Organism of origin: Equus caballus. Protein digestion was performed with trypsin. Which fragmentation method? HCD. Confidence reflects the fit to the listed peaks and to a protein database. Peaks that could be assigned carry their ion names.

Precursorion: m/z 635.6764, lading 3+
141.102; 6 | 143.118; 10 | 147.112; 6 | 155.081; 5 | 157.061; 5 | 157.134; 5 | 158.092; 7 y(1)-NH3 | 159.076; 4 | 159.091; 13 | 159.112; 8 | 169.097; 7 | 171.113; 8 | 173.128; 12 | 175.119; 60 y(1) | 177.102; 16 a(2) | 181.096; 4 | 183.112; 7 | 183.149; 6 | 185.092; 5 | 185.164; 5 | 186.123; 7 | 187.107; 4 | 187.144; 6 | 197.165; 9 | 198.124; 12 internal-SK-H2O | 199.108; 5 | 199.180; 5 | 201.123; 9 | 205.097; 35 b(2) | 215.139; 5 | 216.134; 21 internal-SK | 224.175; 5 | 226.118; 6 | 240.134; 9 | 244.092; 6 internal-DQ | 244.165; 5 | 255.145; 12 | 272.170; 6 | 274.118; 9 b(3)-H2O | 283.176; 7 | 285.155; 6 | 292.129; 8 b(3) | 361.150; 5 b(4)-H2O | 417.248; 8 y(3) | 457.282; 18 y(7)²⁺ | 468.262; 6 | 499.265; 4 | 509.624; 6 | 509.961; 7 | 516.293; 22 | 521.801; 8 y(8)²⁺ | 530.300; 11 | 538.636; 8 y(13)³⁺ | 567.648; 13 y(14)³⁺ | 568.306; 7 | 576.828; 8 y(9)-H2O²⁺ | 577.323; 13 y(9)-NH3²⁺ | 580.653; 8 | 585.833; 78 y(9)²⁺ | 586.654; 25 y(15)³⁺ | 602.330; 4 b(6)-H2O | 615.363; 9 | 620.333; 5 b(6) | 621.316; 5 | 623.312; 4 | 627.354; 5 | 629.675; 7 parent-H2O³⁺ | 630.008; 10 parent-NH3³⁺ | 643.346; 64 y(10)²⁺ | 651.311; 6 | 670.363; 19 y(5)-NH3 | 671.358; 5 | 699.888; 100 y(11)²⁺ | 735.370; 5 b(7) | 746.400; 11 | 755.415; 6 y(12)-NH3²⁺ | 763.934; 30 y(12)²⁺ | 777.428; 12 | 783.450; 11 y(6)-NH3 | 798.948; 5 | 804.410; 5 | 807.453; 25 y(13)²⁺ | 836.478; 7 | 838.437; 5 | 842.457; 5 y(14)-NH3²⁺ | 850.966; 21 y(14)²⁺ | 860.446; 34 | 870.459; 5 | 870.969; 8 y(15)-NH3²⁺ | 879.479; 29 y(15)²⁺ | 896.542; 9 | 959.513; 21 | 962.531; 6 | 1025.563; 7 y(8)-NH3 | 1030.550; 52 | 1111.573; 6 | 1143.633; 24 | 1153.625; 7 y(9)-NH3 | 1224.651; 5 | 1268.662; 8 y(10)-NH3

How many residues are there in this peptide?
16 residues in total.

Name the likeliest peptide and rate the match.
  FGSSKIDQELINRIER (99%)